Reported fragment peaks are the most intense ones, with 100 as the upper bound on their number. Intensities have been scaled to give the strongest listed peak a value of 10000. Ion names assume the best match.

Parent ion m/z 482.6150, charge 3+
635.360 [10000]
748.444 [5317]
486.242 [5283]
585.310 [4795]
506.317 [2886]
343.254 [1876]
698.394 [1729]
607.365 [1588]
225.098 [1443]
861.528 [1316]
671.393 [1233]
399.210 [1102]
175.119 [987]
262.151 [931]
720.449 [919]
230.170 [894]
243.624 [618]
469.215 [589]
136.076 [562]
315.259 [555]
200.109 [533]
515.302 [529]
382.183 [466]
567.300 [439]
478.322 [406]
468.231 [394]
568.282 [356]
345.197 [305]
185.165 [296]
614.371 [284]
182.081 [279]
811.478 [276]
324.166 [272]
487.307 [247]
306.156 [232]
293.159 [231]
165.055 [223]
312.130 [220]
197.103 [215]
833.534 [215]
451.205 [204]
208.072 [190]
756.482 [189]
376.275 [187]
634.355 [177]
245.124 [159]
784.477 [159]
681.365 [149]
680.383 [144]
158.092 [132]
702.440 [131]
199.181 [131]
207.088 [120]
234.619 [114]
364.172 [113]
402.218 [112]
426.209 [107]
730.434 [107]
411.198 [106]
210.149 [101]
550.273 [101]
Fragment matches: 175.12 [y1 +R] | 262.15 [y2 +S] | 399.21 [y3 +H] | 200.11 [y3 2+] | 486.24 [y4 +S] | 243.62 [y4 2+] | 585.31 [y5 +V] | 293.16 [y5 2+] | 698.39 [y6 +L] | 811.48 [y7 +L] | 343.25 [b1 +[TMT6plex]-L] | 506.32 [b2 +Y] | 635.36 [b3 +E] | 748.44 [b4 +L] | 861.53 [b5 +L] | 158.09 [y1-NH3] | 245.12 [y2-NH3] | 382.18 [y3-NH3] | 468.23 [y4-H2O] | 469.22 [y4-NH3] | 234.62 [y4-H2O 2+] | 567.30 [y5-H2O] | 568.28 [y5-NH3] | 680.38 [y6-H2O] | 681.37 [y6-NH3] | 730.43 [b4-H2O] | 315.26 [a1] | 478.32 [a2] | 607.37 [a3] | 720.45 [a4] | 833.53 [a5] | 197.10 [internal SH-CO] | 207.09 [internal SH-H2O] | 225.10 [internal SH] | 306.16 [internal VSH-H2O] | 312.13 [internal SHS] | 324.17 [internal VSH] | 411.20 [internal VSHS] | 136.08 [immonium Y] | 230.17 [tag ion]
Match: [TMT6plex]-LYELLVSHSR
Certainty: 0.99
Not ruled out: -
Modified residues: a TMT 6/10/11-plex tag on the N-terminus
Calculated mass: 1444.8241 Da
Intensity explained: 90%
Cleavages seen: 9 of 9
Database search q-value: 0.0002
Order not shown by the fragments: none

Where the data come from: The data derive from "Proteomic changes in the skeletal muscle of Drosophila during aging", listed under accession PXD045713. Sample from Drosophila melanogaster. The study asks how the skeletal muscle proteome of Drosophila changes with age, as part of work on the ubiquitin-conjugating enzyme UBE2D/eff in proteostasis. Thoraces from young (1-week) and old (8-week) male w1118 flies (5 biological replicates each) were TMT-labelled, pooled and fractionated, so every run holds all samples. The sample: run type: fraction series; strain: w1118; material: thorax (skeletal muscle), male; mixed conditions: age 1 week and 8 weeks; fraction: 14. The protein sample was treated with trypsin for digestion. The spectra come from Orbitrap Fusion, and fragmentation was by HCD.